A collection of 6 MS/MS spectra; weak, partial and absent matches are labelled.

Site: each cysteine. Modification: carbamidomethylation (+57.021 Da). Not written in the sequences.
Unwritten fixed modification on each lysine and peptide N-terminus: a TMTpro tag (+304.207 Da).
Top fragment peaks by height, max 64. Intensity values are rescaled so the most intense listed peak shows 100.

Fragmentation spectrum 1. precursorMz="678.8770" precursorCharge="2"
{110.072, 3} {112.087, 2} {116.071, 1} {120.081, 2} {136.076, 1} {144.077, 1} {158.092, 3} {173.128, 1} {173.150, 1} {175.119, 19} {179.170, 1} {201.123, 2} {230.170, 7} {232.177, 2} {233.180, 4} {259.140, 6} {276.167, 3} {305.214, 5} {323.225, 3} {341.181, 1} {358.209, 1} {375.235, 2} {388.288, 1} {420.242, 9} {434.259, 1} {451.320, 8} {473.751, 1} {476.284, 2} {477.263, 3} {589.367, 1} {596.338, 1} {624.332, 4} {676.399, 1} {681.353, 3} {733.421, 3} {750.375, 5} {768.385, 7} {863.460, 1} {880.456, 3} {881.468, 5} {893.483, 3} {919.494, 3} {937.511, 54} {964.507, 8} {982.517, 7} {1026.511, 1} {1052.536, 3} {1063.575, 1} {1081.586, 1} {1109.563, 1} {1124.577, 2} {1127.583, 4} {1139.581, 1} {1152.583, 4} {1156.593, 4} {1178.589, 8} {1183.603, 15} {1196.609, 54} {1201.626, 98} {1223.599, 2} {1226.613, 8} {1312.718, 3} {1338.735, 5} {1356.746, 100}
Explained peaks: 175.119 y1 +R, 276.167 y2 +T, 375.235 y3 +V, 476.284 y4 +T, 589.367 y5 +L, 676.399 y6 +S, 733.421 y7 +G, 937.511 y9 +GF, 420.242 b1 +D, 477.263 b2 +G, 624.332 b3 +F, 681.353 b4 +G, 768.385 b5 +S, 881.468 b6 +L, 982.517 b7 +T, 1081.586 b8 +V, 158.092 y1-NH3, 259.140 y2-NH3, 358.209 y3-NH3, 919.494 y9-H2O, 750.375 b5-H2O, 863.460 b6-H2O, 964.507 b7-H2O, 1063.575 b8-H2O, 596.338 a3, 1356.746 prec, 112.087 imm(R-NH3), 120.081 imm(F), 305.214 tag ion
Possible peptides:
* DGFGSLTVTR: 0.99

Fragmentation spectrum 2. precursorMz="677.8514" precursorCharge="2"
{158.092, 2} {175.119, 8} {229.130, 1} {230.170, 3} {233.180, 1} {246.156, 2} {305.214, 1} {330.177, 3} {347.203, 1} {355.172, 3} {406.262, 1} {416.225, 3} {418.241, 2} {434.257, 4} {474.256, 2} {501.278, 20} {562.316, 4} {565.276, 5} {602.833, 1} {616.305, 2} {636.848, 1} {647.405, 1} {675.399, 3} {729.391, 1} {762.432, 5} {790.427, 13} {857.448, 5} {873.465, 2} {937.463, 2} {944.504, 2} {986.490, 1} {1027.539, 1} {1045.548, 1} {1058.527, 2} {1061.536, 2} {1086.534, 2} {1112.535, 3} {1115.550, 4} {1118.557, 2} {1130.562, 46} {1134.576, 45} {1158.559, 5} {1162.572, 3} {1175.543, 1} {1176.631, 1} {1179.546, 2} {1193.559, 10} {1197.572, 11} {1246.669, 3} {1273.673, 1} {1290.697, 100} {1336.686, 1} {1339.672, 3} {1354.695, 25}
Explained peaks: 175.119 y1 +R, 246.156 y2 +A, 347.203 y3 +T, 418.241 y4 +A, 565.276 y5 +M(+15.99), 434.257 b1 +E, 562.316 b2 +Q, 675.399 b3 +L, 790.427 b4 +D, 937.463 b5 +M(+15.99), 158.092 y1-NH3, 229.130 y2-NH3, 330.177 y3-NH3, 501.278 y5-CH4SO, 616.305 y6-CH4SO, 729.391 y7-CH4SO, 857.448 y8-CH4SO, 873.465 b5-CH4SO, 944.504 b6-CH4SO, 1045.548 b7-CH4SO, 1162.572 b8-H2O, 406.262 a1, 647.405 a3, 762.432 a4, 1354.695 prec, 305.214 tag ion
Possible peptides:
* EQLDM(+15.99)ATAR: 0.90

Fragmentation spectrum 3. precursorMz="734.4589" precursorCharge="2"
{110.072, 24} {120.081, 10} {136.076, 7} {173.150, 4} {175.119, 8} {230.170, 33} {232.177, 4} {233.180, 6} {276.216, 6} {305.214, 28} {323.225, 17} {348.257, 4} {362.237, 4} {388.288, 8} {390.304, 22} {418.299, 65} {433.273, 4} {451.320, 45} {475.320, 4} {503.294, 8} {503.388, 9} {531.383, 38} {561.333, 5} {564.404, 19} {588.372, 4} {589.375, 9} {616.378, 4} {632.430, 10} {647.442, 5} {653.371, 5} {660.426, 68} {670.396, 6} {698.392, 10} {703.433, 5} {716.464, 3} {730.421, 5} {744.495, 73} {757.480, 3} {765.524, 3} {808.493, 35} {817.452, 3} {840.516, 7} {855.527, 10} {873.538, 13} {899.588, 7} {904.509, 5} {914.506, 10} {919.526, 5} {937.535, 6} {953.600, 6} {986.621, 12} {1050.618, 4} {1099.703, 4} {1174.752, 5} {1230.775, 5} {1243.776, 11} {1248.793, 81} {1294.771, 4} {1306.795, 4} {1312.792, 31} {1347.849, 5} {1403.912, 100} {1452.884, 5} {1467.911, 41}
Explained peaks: 451.320 y1 +K, 564.404 y2 +I, 808.493 y4 +PM(+15.99), 937.535 y5 +E, 1050.618 y6 +I, 418.299 b1 +L, 531.383 b2 +I, 660.426 b3 +E, 757.480 b4 +P, 904.509 b5 +M(+15.99), 647.442 y3-CH4SO, 744.495 y4-CH4SO, 873.538 y5-CH4SO, 919.526 y5-H2O, 986.621 y6-CH4SO, 840.516 b5-CH4SO, 953.600 b6-CH4SO, 390.304 a1, 503.388 a2, 632.430 a3, 1467.911 prec, 305.214 tag ion
Possible peptides:
* LIEPM(+15.99)IK: 0.95

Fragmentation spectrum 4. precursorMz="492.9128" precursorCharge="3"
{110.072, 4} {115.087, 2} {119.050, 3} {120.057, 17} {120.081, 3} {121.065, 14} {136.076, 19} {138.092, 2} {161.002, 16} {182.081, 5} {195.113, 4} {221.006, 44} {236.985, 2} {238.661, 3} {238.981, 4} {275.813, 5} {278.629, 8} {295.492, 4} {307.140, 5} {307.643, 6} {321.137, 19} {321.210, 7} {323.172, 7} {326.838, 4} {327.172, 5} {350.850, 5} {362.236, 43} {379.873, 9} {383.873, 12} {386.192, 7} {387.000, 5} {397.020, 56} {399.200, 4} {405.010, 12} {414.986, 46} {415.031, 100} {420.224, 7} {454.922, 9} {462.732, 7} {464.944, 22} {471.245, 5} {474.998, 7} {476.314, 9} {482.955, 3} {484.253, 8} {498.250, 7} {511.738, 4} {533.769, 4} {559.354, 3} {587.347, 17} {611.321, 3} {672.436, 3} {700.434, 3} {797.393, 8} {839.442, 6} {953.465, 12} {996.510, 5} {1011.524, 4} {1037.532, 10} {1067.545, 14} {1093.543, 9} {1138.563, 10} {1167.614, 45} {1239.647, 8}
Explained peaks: no assignments
Possible peptides: no reliable match

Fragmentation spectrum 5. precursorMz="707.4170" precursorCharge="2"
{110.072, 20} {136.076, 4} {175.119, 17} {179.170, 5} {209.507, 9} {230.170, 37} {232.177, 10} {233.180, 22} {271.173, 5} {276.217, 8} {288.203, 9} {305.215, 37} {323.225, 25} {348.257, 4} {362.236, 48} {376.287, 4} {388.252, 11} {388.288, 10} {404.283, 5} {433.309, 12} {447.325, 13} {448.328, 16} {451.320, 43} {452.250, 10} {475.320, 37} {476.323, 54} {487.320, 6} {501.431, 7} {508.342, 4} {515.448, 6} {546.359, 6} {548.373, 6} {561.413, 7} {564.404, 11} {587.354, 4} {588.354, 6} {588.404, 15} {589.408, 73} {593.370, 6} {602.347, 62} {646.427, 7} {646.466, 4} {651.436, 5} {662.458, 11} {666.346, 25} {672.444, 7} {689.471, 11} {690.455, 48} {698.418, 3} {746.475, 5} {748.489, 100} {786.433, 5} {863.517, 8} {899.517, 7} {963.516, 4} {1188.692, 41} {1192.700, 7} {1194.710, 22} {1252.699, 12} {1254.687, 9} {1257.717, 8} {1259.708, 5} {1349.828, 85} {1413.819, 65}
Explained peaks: 451.320 y1 +K, 564.404 y2 +I, 651.436 y3 +S, 748.489 y4 +P, 863.517 y5 +D, 452.250 b1 +M(+15.99), 666.346 b3 +VD, 963.516 b6 +PSI, 433.309 y1-H2O, 487.320 b2-CH4SO, 602.347 b3-CH4SO, 786.433 b5-CH4SO, 899.517 b6-CH4SO, 698.418 prec-H2O(2+), 1413.819 prec, 305.215 tag ion
Possible peptides:
* M(+15.99)VDPSIK: 0.95

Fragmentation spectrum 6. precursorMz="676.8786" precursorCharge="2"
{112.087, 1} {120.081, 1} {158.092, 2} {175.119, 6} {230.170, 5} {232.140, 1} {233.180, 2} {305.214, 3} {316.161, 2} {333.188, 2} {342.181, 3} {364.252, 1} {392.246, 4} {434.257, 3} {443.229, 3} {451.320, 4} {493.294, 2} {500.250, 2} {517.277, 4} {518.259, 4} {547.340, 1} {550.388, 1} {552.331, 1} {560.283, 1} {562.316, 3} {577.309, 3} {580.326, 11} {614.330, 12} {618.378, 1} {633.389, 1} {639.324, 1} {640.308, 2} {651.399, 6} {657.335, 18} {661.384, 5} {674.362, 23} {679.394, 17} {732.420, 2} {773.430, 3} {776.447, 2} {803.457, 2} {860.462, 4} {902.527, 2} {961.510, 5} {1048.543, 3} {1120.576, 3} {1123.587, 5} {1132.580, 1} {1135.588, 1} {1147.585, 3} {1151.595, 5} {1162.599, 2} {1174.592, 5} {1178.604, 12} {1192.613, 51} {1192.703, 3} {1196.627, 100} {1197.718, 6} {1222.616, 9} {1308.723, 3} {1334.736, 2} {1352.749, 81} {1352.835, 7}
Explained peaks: 175.119 y1 +R, 232.140 y2 +G, 333.188 y3 +T, 577.309 y5 +PF, 674.362 y6 +P, 773.430 y7 +V, 860.462 y8 +S, 961.510 y9 +T, 392.246 b1 +S, 493.294 b2 +T, 580.326 b3 +S, 679.394 b4 +V, 776.447 b5 +P, 158.092 y1-NH3, 316.161 y3-NH3, 560.283 y5-NH3, 657.335 y6-NH3, 562.316 b3-H2O, 661.384 b4-H2O, 364.252 a1, 552.331 a3, 651.399 a4, 1352.749 prec, 342.181 internal-PPF, 443.229 internal-PPFT, 500.250 internal-PPFTG, 112.087 imm(R-NH3), 120.081 imm(F), 305.214 tag ion
Possible peptides:
* STSVPPFTGR: 0.99

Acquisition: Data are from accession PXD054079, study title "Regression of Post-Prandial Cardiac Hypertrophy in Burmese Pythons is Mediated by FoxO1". organism=Python bivittatus. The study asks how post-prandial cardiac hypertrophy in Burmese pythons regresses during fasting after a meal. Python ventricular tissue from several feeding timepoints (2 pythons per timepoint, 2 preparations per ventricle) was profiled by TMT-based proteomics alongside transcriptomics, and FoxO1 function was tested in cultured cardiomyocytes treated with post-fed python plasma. The peptides result from digestion with trypsin. Spectra were acquired on Q Exactive HF-X. Peaks come from MaxQuant's processed lists, in which most multiply charged fragments are given as 1+.